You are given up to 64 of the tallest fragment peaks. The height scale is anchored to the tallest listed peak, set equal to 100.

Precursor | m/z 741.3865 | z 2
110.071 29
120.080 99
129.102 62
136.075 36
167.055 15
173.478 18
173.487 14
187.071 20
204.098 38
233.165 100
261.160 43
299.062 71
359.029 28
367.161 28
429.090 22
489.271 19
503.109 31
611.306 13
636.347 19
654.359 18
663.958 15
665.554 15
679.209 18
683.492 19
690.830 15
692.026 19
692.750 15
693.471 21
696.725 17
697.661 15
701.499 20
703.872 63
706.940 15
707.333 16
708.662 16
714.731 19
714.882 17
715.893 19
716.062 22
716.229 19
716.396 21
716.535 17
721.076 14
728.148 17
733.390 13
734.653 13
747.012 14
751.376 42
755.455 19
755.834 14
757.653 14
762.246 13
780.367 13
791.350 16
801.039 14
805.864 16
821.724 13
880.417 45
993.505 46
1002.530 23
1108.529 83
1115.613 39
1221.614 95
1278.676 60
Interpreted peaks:
y2 +QG	204.098
y3 +Y	367.161
y5 +RI	636.347
y6 +D	751.376
y7 +E	880.417
y8 +I	993.505
y9 +D	1108.529
y10 +L	1221.614
y10++	611.306
b2 +FL	261.160
b4 +LD	489.271
b8	1002.530
b9 +I	1115.613
b10 +Y	1278.676
b11++ +Q	703.872
y2-NH3	187.071
a2	233.165
immonium F	120.080
immonium Y	136.075
Interpretation: FLLDIEDRIYQG, very strong
Modifications: none
Explained intensity: 51%
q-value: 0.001
Protein match: Bromodomain adjacent to zinc finger domain protein 1A (BAZ1A, Q9NRL2)
Species: Homo sapiens
Measured neutral mass: 1480.758 Da
Order taken from the database: F1-L2

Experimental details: Biological source: Homo sapiens. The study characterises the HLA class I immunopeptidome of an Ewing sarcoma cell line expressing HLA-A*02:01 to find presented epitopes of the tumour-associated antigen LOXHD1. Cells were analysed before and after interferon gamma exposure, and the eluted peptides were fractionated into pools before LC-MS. The sample: run type: fraction series; strain: SK-N-MC expressing HLA-A*02:01; material: cells; health: Ewing sarcoma; treatment: interferon gamma; dose: 100 IU/mL; time: 24 h; extract: HLA class I peptides (bb7.2 immunoprecipitation); fraction: 1. No protease step here; the peptides were measured undigested. Tandem mass spectra were obtained on Orbitrap Fusion by means of HCD fragmentation.